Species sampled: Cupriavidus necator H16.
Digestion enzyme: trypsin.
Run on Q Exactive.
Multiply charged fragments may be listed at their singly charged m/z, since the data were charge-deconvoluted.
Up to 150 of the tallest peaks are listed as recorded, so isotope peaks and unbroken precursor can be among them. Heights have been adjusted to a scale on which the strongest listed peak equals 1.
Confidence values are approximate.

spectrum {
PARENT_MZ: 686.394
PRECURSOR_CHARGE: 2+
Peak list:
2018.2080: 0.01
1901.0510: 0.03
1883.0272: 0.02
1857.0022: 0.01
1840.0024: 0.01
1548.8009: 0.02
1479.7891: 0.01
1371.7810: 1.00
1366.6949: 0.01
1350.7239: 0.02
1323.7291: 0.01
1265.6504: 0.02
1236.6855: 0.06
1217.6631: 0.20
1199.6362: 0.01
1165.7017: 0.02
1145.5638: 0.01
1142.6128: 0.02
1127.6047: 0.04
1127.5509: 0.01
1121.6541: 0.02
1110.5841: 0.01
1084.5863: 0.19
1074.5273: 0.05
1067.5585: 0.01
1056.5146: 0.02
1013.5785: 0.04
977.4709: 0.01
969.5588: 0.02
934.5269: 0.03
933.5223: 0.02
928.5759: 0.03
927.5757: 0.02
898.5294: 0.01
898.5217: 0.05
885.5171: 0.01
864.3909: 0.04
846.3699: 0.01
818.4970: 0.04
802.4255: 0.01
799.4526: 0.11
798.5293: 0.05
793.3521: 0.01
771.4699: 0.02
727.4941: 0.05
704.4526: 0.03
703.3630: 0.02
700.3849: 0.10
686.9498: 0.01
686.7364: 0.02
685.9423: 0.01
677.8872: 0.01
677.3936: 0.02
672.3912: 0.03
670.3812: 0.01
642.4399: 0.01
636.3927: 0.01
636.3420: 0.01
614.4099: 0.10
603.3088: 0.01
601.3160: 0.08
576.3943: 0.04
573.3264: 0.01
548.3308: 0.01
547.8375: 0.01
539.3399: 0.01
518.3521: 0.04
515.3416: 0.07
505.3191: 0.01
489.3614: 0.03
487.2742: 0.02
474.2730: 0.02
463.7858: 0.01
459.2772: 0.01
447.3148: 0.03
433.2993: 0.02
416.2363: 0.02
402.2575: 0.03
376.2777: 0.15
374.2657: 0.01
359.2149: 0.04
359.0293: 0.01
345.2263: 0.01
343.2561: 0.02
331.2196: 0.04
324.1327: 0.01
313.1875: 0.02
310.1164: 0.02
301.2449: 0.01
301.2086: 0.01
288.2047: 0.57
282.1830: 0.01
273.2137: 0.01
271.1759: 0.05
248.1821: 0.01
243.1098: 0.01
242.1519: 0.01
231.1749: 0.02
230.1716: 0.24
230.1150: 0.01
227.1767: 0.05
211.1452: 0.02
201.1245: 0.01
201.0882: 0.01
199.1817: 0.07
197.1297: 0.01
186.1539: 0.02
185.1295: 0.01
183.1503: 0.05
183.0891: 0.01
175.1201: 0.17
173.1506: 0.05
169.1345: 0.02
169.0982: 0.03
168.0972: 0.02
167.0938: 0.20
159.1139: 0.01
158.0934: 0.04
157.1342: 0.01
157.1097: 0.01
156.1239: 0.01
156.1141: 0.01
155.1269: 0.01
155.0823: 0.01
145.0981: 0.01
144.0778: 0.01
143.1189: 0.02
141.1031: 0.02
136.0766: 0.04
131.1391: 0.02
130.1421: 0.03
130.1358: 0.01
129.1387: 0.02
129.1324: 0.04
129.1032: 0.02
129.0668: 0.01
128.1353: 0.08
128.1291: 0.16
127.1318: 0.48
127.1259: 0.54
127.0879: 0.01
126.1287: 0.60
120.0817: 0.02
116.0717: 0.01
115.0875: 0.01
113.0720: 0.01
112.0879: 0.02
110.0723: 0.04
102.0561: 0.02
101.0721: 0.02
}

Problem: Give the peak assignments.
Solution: 1371.7810 -> precursor | 126.1287 -> reporter ion | 288.2047 -> y2 | 127.1259 -> reporter ion | 127.1318 -> reporter ion | 230.1716 -> cleaved tag | 1084.5863 -> b9 | 175.1201 -> y1 | 128.1291 -> reporter ion | 799.4526 -> b6 | 700.3849 -> b5 | 601.3160 -> b4 | 128.1353 -> reporter ion | 898.5217 -> b7 | 271.1759 -> y2-NH3 | 331.2196 -> a1 | 129.1324 -> reporter ion | 158.0934 -> y1-NH3 | 359.2149 -> b1 | 1013.5785 -> y10 | 672.3912 -> a5 | 130.1421 -> reporter ion | 112.0879 -> imm R-NH3 | 129.1387 -> reporter ion | 969.5588 -> b8 | 131.1391 -> reporter ion | 102.0561 -> imm E | 487.2742 -> b3 | 313.1875 -> int NVV | 416.2363 -> b2 | 231.1749 -> cleaved tag 13C | 771.4699 -> y7 | 677.3936 -> precursor-H2O²⁺ | 474.2730 -> y4 | 1067.5585 -> b9-NH3 | 130.1358 -> reporter ion | 459.2772 -> a3 | 243.1098 -> int GAN | 157.1097 -> y1-H2O | 885.5171 -> y8

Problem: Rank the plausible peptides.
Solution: (tmt)-EGANVVVADLR 99%